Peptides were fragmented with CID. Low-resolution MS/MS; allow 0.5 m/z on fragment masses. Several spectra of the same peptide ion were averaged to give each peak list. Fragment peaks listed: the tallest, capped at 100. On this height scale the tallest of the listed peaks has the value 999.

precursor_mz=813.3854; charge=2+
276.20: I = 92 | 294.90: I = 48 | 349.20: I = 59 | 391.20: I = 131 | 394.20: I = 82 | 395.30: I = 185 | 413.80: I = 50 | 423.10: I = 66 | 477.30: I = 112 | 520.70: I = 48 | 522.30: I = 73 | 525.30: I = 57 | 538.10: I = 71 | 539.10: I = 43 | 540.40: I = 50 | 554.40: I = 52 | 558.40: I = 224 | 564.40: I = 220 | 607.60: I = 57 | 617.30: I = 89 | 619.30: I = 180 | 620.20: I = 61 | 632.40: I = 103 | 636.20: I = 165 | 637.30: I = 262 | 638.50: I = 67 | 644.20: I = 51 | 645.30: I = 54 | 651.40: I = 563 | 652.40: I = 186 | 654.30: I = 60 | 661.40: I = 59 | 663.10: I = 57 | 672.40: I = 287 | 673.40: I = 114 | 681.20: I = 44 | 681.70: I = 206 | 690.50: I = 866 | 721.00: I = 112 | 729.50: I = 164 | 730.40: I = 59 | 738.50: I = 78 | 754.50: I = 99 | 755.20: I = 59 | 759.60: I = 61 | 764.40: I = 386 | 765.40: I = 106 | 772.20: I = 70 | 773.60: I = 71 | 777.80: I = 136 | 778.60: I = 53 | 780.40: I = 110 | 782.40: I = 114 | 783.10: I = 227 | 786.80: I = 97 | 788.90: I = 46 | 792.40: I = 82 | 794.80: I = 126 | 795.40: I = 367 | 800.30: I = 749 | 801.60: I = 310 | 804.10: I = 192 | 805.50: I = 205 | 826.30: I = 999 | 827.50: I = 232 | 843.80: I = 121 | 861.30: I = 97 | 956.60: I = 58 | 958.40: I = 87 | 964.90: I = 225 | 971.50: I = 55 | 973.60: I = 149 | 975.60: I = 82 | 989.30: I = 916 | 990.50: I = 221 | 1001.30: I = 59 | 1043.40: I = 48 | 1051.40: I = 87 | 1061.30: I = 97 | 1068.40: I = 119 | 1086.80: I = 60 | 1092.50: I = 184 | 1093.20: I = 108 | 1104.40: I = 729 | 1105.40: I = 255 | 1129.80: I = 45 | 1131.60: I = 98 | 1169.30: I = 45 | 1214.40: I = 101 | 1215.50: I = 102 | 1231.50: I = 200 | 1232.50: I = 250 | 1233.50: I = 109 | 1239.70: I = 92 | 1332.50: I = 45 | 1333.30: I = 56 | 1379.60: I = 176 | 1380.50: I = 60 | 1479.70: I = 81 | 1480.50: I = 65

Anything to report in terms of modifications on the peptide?
Negative.

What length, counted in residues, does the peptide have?
13 residues in total.

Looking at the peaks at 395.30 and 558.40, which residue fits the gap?
Spacing 163.10 -> tyrosine (Y), residue mass 163.06.

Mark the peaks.
y2-H2O 276.20 | b3 394.20 | y3 395.30 | y7^2+ 413.80 | b4 522.30 | y4 558.40 | b5-H2O 619.30 | b5 637.30 | y5-H2O 654.30 | y5 672.40 | y5 M+1 673.40 | y11^2+ 690.50 | y6 729.50 | y6 M+1 730.40 | b6-H2O 782.40 | b6 800.30 | y7 826.30 | y8-H2O 971.50 | y8 989.30 | b9-NH3 1051.40 | b9 1068.40 | y9 1104.40 | y9 M+1 1105.40 | b10-NH3 or y10-H2O 1214.40 | y10-NH3 1215.50 | b10 1231.50 | y10 1232.50 | y10 M+1 1233.50 | b11 1332.50 | y11 1379.60 | y11 M+1 1380.50 | b12 1479.70 | b12 M+1 1480.50

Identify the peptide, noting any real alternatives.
{"VFFQDYPGNYTFK": "confident"}

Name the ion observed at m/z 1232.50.
m/z: 1232.50 | Ion: y10 | Description: the last 10 residues (QDYPGNYTFK), charge 1+